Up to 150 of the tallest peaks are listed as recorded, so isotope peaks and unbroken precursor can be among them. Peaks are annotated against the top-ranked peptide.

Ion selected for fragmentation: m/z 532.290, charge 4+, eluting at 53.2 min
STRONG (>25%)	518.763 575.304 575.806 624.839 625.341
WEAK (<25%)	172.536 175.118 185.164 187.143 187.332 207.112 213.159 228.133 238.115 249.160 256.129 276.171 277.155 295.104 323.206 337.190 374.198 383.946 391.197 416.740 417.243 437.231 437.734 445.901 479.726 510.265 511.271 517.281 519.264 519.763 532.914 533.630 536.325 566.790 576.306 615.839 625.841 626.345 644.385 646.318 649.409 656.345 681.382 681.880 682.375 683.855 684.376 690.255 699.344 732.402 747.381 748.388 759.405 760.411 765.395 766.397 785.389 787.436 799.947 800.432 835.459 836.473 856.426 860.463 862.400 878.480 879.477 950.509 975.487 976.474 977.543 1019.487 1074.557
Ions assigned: y1 (175.118), y4 (517.281), y5^2+ (337.190), y7^2+ (437.231), y8^2+ (518.763), y9^2+ (575.304), y10^2+ (624.839), y11^2+ (681.382), y13^2+ (760.411), b2 (276.171), b4 (510.265), b7 (765.395), b8 (878.480), b9 (977.543), y5-NH3 (656.345), y6-NH3 (785.389), y7-NH3 (856.426), y8-NH3 (1019.487), y9-NH3^2+ (566.790), y10-H2O^2+ (615.839), y14-H2O^2+ (799.947), y14-NH3^2+ (800.432), y15-H2O^2+ (835.459), b7-H2O (747.381), b7-H2O^2+ (374.198), b8-H2O (860.463), int. IV-CO (185.164), int. IV (213.159), int. VQ (228.133), int. LY-CO (249.160), int. PGT (256.129), int. LY (277.155), y7^2+ 13C (437.734), b4 13C (511.271), y8^2+ 13C (519.264), y8^2+ 13C2 (519.763), y9^2+ 13C (575.806), y9^2+ 13C2 (576.306), y10^2+ 13C (625.341), y10^2+ 13C2 (625.841), y10^2+ 13C3 (626.345), y11^2+ 13C (681.880), b7-H2O 13C (748.388), b7 13C (766.397), b8 13C (879.477)
Match: FKYAPGTIVLYAERVQDR
Confidence: near certain, 99%
Runners-up: none
PTMs: none
Chemical formula: C98H152N26O27
Monoisotopic mass: 2125.1320 Da
Share of listed intensity explained: 84%
Bonds covered: 11 of 17
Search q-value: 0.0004
Taxon: Saccharomyces cerevisiae
Neutral mass: 2125.131 Da
Residues the ladder does not order: F1-K2, Y3-A4, G6-T7, A12-E13, V15-D17

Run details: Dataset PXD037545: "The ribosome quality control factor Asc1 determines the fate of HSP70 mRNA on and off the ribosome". Sample: Saccharomyces cerevisiae. Sample conditions: strain: BY4741; material: cell lysate; genotype: Asc1-3xFLAG tagged; treatment: heat shock 42°C; time: 1 h; medium: YPD; extract: anti-FLAG immunoprecipitation. Proteolytic enzyme: trypsin. Analysis was carried out on Orbitrap Fusion.